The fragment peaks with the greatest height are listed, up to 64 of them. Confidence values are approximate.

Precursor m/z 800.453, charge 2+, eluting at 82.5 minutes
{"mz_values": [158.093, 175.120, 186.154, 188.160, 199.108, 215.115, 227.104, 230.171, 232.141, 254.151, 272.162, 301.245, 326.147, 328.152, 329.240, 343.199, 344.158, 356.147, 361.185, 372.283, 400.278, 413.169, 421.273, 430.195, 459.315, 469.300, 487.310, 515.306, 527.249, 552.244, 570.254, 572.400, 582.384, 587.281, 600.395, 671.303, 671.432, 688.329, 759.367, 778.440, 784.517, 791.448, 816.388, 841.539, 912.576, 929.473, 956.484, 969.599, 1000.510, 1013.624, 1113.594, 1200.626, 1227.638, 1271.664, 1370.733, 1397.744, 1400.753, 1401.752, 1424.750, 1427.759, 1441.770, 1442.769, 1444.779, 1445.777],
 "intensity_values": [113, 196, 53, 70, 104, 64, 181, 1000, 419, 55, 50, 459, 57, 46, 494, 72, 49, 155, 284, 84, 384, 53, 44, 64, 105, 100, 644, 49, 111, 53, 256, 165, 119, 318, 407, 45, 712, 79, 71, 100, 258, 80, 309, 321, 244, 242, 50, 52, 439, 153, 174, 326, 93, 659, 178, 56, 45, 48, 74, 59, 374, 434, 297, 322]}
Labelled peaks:
| m/z | ion |
|---|---|
| 175.120 | y1 +R |
| 232.141 | y2 +G |
| 361.185 | y3 +E |
| 587.281 | y5 +PE |
| 688.329 | y6 +T |
| 759.367 | y7 +A |
| 816.388 | y8 +G |
| 929.473 | y9 +L |
| 1000.510 | y10 +A |
| 1113.594 | y11 +I |
| 1200.626 | y12 +S |
| 1271.664 | y13 +A |
| 329.240 | b1 +[+229.1629]-V |
| 400.278 | b2 +A |
| 487.310 | b3 +S |
| 600.395 | b4 +I |
| 671.432 | b5 +A |
| 784.517 | b6 +L |
| 841.539 | b7 +G |
| 912.576 | b8 +A |
| 1013.624 | b9 +T |
| 158.093 | y1-NH3 |
| 215.115 | y2-NH3 |
| 344.158 | y3-NH3 |
| 570.254 | y5-NH3 |
| 671.303 | y6-NH3 |
| 469.300 | b3-H2O |
| 582.384 | b4-H2O |
| 301.245 | a1 |
| 372.283 | a2 |
| 459.315 | a3 |
| 572.400 | a4 |
| 791.448 | precursor-H2O^2+ |
| 199.108 | int(TP) |
| 227.104 | int(PE) |
| 254.151 | int(ASI-H2O) |
| 272.162 | int(ASI) |
| 328.152 | int(TPE) |
| 343.199 | int(ASIA) |
| 356.147 | int(PEE) |
| 413.169 | int(PEEG) |
| 230.171 | intact tag |
Candidate sequences: {"[+229.1629]-VASIALGATPEEGR": "99%"}
Intensity explained: 80%
Organism: Desulfitobacterium hafniense
Order taken from the database: P10-E11

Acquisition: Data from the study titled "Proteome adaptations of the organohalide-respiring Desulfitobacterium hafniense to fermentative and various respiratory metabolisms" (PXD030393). Organism(s): Desulfitobacterium hafniense DCB-2. The sample: strain: DCB-2; material: cells; extract: OFF-Gel peptide fraction; fraction: 02. Peptides were produced with trypsin as the protease. Peptides were fragmented with HCD and the spectra were recorded on Orbitrap Fusion Lumos.